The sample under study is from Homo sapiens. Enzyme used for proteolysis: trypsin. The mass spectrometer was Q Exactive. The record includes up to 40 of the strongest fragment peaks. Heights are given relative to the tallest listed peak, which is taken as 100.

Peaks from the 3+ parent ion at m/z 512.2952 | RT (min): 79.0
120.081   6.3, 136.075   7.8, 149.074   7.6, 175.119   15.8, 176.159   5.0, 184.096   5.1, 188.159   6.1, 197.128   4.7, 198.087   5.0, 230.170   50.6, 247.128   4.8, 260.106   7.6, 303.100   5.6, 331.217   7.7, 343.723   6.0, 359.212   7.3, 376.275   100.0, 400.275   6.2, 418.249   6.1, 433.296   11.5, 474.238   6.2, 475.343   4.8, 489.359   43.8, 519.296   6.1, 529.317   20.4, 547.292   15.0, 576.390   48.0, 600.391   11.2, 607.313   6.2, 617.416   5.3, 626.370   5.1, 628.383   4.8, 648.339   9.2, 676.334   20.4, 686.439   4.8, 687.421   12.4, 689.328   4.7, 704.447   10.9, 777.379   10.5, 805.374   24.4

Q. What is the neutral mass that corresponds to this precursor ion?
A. 1533.864 Da; that is (m/z − 1.00728) times 3.

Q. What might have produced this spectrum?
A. [+229.1629]-TSEEELQLK[+229.1629]
Assignment confidence: high

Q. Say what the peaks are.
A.
m/z 230.170: intact tag
m/z 331.217: b1+
m/z 376.275: y1+
m/z 418.249: b2+
m/z 489.359: y2+
m/z 519.296: a3+
m/z 547.292: b3+
m/z 600.391: y3-NH3+
m/z 617.416: y3+
m/z 648.339: a4+
m/z 676.334: b4+
m/z 777.379: a5+
m/z 805.374: b5+

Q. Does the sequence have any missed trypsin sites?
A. No missed cleavages.

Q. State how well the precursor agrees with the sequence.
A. The error is -1.2 ppm relative to the theoretical m/z of 512.2958.